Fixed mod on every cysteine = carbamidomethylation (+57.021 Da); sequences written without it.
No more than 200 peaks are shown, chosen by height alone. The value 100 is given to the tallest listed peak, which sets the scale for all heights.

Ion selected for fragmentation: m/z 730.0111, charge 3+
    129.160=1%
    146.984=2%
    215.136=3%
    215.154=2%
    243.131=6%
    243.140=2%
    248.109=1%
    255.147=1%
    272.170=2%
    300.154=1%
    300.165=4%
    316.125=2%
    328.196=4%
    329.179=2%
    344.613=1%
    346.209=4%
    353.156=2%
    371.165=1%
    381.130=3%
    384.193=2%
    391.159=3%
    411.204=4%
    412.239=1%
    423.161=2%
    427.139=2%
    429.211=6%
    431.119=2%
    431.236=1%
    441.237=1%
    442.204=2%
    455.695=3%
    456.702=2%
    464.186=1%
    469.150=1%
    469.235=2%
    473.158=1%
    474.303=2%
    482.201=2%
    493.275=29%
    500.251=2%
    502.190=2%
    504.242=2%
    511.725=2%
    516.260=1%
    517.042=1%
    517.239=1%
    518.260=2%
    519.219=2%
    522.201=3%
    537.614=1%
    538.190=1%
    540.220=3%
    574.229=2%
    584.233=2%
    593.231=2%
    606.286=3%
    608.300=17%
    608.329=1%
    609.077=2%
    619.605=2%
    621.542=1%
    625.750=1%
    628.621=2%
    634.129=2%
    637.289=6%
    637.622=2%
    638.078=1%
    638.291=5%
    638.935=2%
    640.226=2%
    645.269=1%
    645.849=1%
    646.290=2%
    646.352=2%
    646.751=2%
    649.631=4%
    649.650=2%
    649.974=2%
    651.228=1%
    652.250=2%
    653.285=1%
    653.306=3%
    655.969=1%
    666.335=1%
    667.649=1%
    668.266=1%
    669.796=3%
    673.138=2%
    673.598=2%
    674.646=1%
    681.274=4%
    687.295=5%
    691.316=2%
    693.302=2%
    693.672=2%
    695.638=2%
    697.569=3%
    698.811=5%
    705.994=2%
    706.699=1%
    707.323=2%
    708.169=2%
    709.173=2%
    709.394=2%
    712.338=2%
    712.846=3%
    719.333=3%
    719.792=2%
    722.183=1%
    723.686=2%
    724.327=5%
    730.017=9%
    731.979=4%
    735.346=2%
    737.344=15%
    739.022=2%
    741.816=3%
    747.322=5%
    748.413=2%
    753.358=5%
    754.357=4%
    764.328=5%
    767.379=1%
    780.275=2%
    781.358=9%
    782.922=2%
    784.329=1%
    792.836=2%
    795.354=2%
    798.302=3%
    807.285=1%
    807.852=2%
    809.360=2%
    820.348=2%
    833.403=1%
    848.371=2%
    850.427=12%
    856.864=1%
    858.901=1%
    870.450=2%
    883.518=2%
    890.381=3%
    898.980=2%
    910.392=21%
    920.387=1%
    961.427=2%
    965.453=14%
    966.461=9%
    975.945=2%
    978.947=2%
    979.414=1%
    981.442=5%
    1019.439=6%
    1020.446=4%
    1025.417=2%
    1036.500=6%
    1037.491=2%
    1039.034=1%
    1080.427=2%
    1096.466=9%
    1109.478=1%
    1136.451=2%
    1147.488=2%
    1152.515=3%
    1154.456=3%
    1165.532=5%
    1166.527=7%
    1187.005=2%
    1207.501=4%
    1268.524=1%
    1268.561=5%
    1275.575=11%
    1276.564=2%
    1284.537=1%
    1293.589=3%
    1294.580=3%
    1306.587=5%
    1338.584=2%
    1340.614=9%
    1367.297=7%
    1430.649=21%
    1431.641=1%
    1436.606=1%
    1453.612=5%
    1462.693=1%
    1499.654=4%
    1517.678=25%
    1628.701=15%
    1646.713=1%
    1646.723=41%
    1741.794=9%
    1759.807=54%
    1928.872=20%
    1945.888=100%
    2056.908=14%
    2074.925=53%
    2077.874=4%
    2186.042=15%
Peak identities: 346.209 y3+, 493.275 y4+, 608.300 y5+, 737.344 y6+, 850.427 y7+, 965.453 y8+, 1165.532 y10+, 1293.589 y11+, 1430.649 y12+, 1517.678 y13+, 1646.723 y14+, 1759.807 y15+, 1945.888 y16+, 2074.925 y17+, 243.131 b2+, 429.211 b3+, 1338.584 b11+, 669.796 b11++, 848.371 b14++, 328.196 y3-H2O+, 329.179 y3-NH3+, 719.333 y6-H2O+, 833.403 y7-NH3+, 1275.575 y11-H2O+, 1628.701 y14-H2O+, 1741.794 y15-H2O+, 1928.872 y16-NH3+, 2056.908 y17-H2O+, 411.204 b3-H2O+, 215.136 a2+, 724.327 prec-NH3+++, 300.154 ADI internal, 353.156 SHQ internal, 391.159 DFQ internal, 482.201 ESHQ internal, 966.461 y8+ isotope, 1166.527 y10+ isotope, 1431.641 y12+ isotope
Proposed peptide: IEWLESHQEADIEDFQAK
Match probability: 50%
Other contenders: IEWLESHQEADLEDFQAK, probability 50%
I/L variants: identical fragment masses.
Measured neutral mass: 2187.011 Da

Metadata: The protease used was trypsin. Spectra from timsTOF Pro.